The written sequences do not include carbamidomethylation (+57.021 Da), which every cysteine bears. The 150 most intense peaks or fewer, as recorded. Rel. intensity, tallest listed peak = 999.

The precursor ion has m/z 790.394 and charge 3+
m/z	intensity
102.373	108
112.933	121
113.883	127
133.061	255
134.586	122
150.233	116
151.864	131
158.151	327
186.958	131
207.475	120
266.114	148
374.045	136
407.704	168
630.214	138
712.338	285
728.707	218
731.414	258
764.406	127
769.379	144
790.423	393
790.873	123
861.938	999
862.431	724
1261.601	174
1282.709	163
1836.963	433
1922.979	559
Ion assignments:
- y6, 731.41
- y12^2+, 712.34
- y15^2+, 861.94
- y17, 1922.98
- b3-18, 266.11
Possible peptides:
1) EGPYSISVLYGDEEVPRSPFK: 60%

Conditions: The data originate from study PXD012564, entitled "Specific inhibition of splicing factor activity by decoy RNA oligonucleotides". Taxonomy: Homo sapiens. On-bead trypsin digestion of oligonucleotide pull-downs (DTT reduction, iodoacetamide alkylation in urea), C18 stage-tip desalting; nano-UPLC (Easy-nLC1000) with a 240-min gradient on a Q Exactive Plus, HCD; MaxQuant/Perseus label-free analysis. Conditions of this sample: strain: HEK293; material: nuclear extract; extract: biotinylated RNA oligonucleotide pull-down. The digestion used trypsin. Multiply charged fragments may be listed at their singly charged m/z, since the data were charge-deconvoluted.